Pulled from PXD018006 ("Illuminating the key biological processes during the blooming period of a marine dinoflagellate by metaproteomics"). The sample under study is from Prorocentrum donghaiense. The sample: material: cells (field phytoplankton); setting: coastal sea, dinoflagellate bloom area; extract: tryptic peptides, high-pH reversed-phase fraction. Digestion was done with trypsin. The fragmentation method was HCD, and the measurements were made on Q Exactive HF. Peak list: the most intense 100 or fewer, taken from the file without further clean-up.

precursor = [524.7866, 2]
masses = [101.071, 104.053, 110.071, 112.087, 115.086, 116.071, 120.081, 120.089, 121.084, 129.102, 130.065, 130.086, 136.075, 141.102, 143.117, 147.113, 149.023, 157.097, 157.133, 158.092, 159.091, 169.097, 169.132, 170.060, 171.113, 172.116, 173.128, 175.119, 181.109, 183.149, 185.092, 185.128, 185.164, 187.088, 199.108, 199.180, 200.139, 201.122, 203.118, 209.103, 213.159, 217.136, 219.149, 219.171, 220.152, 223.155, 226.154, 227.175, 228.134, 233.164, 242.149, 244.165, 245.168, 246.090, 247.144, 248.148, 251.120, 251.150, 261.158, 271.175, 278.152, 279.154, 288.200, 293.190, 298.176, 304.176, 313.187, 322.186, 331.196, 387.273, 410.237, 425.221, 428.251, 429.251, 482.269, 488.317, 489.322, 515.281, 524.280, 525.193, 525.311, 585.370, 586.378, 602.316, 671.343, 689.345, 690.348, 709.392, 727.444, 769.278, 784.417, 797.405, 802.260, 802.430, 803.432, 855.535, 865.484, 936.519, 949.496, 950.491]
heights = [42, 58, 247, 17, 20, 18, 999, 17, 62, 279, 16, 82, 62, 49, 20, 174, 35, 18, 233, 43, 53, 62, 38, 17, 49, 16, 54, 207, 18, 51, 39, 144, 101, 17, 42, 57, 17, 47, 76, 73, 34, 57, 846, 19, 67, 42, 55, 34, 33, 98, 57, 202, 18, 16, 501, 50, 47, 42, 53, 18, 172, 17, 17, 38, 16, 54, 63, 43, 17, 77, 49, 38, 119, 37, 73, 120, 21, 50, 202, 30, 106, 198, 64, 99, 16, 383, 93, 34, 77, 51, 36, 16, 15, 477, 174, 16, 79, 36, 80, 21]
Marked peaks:
  120.081 immonium F
  219.149 a(2)
  247.144 b(2)
  802.430 y(8)
  689.345 y(7)
  129.102 y(1)-H2O
  244.165 y(2)
  147.113 y(1)
  803.432 y(8) iso1
  428.251 y(4)
  602.316 y(6)
  233.164 internal FL-CO
  690.348 y(7) iso1
  130.086 y(1)-NH3
  949.496 y(9)
  220.152 a(2) iso1
  313.187 y(3)-H2O
  121.084 immonium F iso1
  226.154 y(2)-H2O
  173.128 internal LS-CO
  261.158 internal FL
  248.148 b(2) iso1
  515.281 y(5)
  410.237 y(4)-H2O
  201.122 internal LS
  185.092 internal SP
  429.251 y(4) iso1
  784.417 y(8)-H2O
  950.491 y(9) iso1
  157.097 internal SP-CO
  245.168 y(2) iso1
  331.196 y(3)
Possible sequences: {"VFLSSSPSPK": "99%"}
Monoisotopic mass: 1047.5601 Da; Intensity explained: 58%; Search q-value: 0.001; Observed mass: 1047.559 Da